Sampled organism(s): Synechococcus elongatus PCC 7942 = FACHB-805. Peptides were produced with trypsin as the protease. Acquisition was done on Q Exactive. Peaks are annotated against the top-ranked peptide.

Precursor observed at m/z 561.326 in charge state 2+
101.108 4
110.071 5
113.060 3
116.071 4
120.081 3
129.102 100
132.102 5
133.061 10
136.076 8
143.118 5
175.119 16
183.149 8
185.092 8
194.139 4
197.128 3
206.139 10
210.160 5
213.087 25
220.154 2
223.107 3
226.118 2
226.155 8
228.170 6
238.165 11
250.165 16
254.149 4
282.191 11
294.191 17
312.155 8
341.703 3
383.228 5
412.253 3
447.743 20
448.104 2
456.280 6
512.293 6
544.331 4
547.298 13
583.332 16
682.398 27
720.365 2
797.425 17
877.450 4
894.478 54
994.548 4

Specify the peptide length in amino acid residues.
The peptide is 10 residues long.

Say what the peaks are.
175.119 y1; 512.293 y4; 583.332 y5; 682.398 y6; 341.703 y6 2+; 797.425 y7; 894.478 y8; 447.743 y8 2+; 228.170 b2; 877.450 y8-NH3; 210.160 b2-H2O; 101.108 a1; 312.155 int(VPD); 110.071 Imm-H

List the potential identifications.
- KVPDVATHVR, very strong